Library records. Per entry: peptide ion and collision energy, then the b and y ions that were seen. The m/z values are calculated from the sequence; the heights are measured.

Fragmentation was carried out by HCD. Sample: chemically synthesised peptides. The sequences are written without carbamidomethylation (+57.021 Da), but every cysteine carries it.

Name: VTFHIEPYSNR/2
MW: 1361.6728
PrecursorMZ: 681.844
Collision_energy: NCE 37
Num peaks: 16
175.119 12 y1
201.123 7 b2
289.162 4 y2
376.194 5 y3
485.251 20 b4
508.251 23 y8++
539.257 3 y4
581.786 3 y9++
598.335 5 b5
632.309 2 y10++
636.310 100 y5
727.377 3 b6
765.353 64 y6
878.437 70 y7
1015.496 19 y8
1162.564 6 y9

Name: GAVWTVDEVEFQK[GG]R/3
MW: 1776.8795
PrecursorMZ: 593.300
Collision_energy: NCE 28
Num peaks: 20
129.066 11 b2
175.119 18 y1
228.134 34 b3
346.696 8 y4++
414.214 11 b4
417.257 21 y2
460.751 10 y6++
545.315 30 y3
582.786 21 y8++
632.320 34 y9++
682.844 63 y10++
692.384 57 y4
775.884 100 y11++
821.426 96 y5
825.418 9 y12++
920.495 46 y6
1049.537 19 y7
1164.564 41 y8
1263.633 24 y9
1364.680 8 y10

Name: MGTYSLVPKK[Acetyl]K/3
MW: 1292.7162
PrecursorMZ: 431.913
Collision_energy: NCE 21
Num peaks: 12
189.069 5 b2
271.687 8 y4++
290.117 2 b3
421.279 4 y7++
502.811 10 y8++
542.366 23 y4
553.334 18 y9++
581.845 100 y10++
641.434 5 y5
653.296 3 b6
754.519 2 y6
841.551 4 y7

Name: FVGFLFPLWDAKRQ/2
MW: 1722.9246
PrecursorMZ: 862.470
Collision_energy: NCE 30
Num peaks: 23
247.144 15 b2
303.178 4 y2
304.166 26 b3
431.272 2 y3
451.234 12 b4
502.310 12 y4
507.280 15 y8++
564.318 10 b5
580.814 11 y9++
617.337 7 y5
637.356 3 y10++
710.890 2 y11++
711.386 6 b6
739.401 8 y12++
788.935 2 y13++
789.435 2 b13++
803.416 9 y6
916.500 5 y7
1013.553 100 y8
1160.621 41 y9
1273.705 17 y10
1420.774 2 y11
1477.795 11 y12